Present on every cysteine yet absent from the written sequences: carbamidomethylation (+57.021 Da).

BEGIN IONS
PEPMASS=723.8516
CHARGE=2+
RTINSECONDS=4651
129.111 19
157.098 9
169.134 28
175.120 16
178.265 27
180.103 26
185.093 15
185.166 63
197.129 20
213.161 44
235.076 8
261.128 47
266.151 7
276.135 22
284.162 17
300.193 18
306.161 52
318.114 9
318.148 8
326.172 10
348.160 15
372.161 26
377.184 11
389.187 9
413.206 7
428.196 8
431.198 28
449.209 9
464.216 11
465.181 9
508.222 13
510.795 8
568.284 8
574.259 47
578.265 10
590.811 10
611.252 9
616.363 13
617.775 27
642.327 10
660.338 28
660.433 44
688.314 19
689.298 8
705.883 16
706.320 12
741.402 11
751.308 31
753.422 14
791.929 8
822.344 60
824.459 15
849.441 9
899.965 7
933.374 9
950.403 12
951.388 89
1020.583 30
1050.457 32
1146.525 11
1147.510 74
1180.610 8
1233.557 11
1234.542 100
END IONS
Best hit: IVSPVQ[Deamidated]ANESDMR
Reliability: near certain, 99%
Modifications: deamidation on Q6
Molecular formula: C59H99N17O23S
Calculated mass: 1445.6820 Da
Error: +4.6 ppm
Cleavages seen: 9 of 12
From protein: Uncharacterized protein (RHE_PD00077, Q8KL06)
Position in protein: 21-33
Order not shown by the fragments: I1-V2, N8-E9, S10-D11
Fragment annotation: {"1234.542": "y11", "951.388": "y8", "1147.510": "y10", "185.166": "a2", "822.344": "y7", "306.161": "y2", "574.259": "y10(2+)", "213.161": "b2", "1050.457": "y9", "751.308": "y6", "169.134": "internal-PV-28", "617.775": "y11(2+)", "197.129": "internal-PV", "300.193": "b3", "284.162": "internal-VSP", "175.120": "y1", "185.093": "internal-SP", "508.222": "y4", "326.172": "internal-PVQ[Deamidated]", "157.098": "internal-SP-28", "933.374": "y8-18", "413.206": "internal-SPVQ[Deamidated]", "266.151": "internal-VSP-18"}

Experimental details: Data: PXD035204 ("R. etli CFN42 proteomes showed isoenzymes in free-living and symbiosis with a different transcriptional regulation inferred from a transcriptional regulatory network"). The sample originates from Rhizobium etli CFN 42. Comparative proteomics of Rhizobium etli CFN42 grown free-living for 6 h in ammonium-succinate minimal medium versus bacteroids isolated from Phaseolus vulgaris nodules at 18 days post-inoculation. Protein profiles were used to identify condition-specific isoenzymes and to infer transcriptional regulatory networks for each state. Sample details: strain: CFN42; material: bacteroids from root nodules; setting: symbiosis with Phaseolus vulgaris; time: 18 days post-inoculation. Protease: trypsin. Which instrument and fragmentation? LTQ and HCD.